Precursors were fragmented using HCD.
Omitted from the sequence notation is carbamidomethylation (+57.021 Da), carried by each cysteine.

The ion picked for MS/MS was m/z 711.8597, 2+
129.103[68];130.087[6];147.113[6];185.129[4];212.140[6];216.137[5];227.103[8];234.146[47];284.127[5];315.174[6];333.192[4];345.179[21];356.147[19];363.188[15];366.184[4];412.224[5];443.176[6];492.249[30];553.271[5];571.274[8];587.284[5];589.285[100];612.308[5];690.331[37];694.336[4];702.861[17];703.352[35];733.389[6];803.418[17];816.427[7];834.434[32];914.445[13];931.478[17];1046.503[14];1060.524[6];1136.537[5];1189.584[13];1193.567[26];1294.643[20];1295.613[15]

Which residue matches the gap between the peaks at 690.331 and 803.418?
Delta = 113.087; match: leucine or isoleucine (L/I) (residue mass 113.084).

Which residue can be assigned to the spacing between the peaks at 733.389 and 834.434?
Observed difference: 101.045. Matching residue: threonine (T). Residue mass: 101.048.

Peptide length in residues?
12 residues.

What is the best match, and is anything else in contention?
* KTFDQLTPEESK - 0.99

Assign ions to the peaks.
129.103 = y1-H2O, 130.087 = y1-NH3, 147.113 = y1, 212.140 = b2-H2O, 216.137 = y2-H2O, 227.103 = int(PE), 234.146 = y2, 345.179 = y3-H2O, 356.147 = int(PEE), 363.188 = y3, 443.176 = int(PEES), 492.249 = b4, 571.274 = y5-H2O, 589.285 = y5, 690.331 = y6, 702.861 = precursor-H2O^2+, 703.352 = precursor-NH3^2+, 733.389 = b6, 803.418 = y7, 816.427 = b7-H2O, 834.434 = b7, 1046.503 = y9, 1060.524 = b9, 1189.584 = b10, 1193.567 = y10

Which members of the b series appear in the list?
b4, b6, b7, b9 and b10.

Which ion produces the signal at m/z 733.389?
m/z 733.389 = b6; the first 6 residues (KTFDQL), charge 1+.

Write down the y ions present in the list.
y1, y2, y3, y5, y6, y7, y9 and y10.